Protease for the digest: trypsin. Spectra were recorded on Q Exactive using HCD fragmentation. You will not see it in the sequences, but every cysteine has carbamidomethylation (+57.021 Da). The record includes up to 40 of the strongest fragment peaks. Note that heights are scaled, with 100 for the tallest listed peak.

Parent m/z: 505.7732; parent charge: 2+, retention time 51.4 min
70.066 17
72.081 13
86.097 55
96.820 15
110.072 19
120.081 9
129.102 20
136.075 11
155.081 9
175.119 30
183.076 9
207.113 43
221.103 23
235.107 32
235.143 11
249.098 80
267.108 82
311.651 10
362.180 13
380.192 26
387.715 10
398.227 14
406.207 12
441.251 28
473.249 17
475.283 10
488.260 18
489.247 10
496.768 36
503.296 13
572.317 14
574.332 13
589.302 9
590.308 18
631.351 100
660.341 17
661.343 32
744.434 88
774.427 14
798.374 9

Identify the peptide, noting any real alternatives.
EHLGASIQR (99%)

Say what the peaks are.
imm L/I at 86.097 | imm H at 110.072 | y1 at 175.119 | b2-H2O at 249.098 | b2 at 267.108 | b3-H2O at 362.180 | b3 at 380.192 | y8 2+ at 441.251 | p-H2O 2+ at 496.768 | y4 at 503.296 | y5 at 574.332 | y6 at 631.351 | y7 at 744.434

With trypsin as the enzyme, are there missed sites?
The peptide contains none.

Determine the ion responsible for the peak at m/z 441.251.
m/z 441.251 is labelled y8 2+, which refers to the last 8 residues (HLGASIQR), charge 2+.